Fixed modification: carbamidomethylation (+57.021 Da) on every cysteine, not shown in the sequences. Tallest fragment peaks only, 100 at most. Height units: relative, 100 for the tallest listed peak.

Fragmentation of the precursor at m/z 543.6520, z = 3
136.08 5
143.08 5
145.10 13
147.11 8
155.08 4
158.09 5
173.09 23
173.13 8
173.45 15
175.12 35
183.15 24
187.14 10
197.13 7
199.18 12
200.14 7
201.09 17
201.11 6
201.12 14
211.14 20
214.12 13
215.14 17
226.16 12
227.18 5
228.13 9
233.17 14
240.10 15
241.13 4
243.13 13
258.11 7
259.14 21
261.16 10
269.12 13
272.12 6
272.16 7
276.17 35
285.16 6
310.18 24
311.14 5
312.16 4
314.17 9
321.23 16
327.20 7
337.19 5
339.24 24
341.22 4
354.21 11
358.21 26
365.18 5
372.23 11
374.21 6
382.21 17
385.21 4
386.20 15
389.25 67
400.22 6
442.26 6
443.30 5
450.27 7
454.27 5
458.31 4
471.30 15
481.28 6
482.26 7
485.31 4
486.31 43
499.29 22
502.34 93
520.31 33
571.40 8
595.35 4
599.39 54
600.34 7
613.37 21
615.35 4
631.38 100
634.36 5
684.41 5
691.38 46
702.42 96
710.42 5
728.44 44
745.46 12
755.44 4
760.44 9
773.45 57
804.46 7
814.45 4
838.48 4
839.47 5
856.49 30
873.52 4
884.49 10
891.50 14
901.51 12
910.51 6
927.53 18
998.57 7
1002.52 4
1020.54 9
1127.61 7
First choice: KPIFIEQAAELLTR, probability 0.99
PTMs: none | Elemental formula: C75H125N19O21 | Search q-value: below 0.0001 | From protein: SIS domain protein (HMPREF0397_0269, D5RAN4) | Residues: 69-82 | Species: Fusobacterium nucleatum | Observed mass: 1627.934 Da | Order not shown by the fragments: K1-P2
Annotation:
631.38 y5
702.42 y6
502.34 y4
389.25 y3
773.45 y7
599.39 b5
728.44 b6
486.31 b4
276.17 y2
175.12 y1
856.49 b7
358.21 int. PIF
339.24 b3
183.15 int. PI-CO
259.14 y2-NH3
613.37 y5-H2O
211.14 int. PI
927.53 b8
215.14 int. LT
201.09 int. AE
321.23 b3-H2O
240.10 int. EQ-H2O
471.30 int. PIFI
233.17 int. IF-CO
243.13 int. IE
901.51 y8
226.16 b2
199.18 int. LL-CO
372.23 y3-NH3
884.49 y8-NH3
187.14 int. LT-CO
261.16 int. IF
314.17 int. AEL
571.40 a5
258.11 int. EQ
197.13 int. LT-H2O
600.34 int. PIFIE
1127.61 b10
998.57 b9
442.26 y8-H2O(2+)
272.12 int. AAE
910.51 b8-NH3
158.09 y1-NH3
143.08 int. AA
227.18 int. LL
710.42 b6-H2O
684.41 y6-H2O
839.47 b7-NH3
458.31 a4
385.21 int. AAEL
485.31 y4-NH3
838.48 b7-H2O
755.44 y7-H2O
Probably co-isolated: TAVNLLESLGNPIYK, 3+, precursor 544.64. Ions: y1 147.11, b2 173.09, b3 272.16, y2 310.18, b4 386.20, b5 499.29, y4 520.31, y5 634.36, y6 691.38, y7 804.46, y8 891.50, y9 1020.54

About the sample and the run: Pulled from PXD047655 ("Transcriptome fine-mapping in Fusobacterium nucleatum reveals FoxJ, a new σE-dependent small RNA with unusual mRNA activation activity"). The biological material was derived from Fusobacterium nucleatum subsp. nucleatum ATCC 23726. Sample details: strain: ATCC 23726; material: cells; genome: NZ_CP028109.1. Digested with trypsin. The peptide ions were fragmented by HCD; the mass spectrometer was Orbitrap Fusion.